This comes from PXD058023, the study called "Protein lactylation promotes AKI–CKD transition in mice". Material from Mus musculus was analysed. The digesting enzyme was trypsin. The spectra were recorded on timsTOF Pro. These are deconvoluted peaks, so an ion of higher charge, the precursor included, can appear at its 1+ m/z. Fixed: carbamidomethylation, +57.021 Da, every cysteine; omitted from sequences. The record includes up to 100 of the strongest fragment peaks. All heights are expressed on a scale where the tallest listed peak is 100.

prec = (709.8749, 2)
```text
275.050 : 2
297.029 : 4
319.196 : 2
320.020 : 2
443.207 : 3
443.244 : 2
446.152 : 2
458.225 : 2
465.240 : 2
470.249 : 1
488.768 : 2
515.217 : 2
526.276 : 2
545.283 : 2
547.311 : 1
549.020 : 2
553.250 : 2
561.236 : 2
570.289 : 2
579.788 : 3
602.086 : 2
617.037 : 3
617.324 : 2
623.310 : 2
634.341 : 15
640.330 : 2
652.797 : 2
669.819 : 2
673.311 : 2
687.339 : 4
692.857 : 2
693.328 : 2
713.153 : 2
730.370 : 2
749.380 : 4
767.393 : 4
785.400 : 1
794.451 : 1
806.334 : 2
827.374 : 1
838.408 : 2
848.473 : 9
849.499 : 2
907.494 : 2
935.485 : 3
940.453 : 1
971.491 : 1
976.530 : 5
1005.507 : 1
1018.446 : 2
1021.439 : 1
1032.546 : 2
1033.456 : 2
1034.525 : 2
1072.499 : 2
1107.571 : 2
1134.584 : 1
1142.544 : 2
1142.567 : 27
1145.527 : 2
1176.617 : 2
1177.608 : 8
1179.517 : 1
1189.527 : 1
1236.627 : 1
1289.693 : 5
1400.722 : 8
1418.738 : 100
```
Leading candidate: ELAEQK[hydroxyisobutyryl]SVETAK (fairly high)
Modifications: hydroxyisobutyrylation on K6; Formula: C60H103N15O24; Mass error: +3.7 ppm; Matched intensity: 52%; Cleavages seen: 8 of 11; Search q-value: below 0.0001; Taxon: Mus musculus; Observed mass: 1417.735 Da; Residues whose order the peaks leave open: A3-E4, T10-K12
Peaks accounted for: 319.20 y3, 443.21 b4, 488.77 y8²⁺, 547.31 y5, 634.34 y6, 767.39 b6-H2O, 785.40 b6, 848.47 y7, 971.49 b8, 976.53 y8, 1176.62 y10, 1289.69 y11, 1418.74 precursor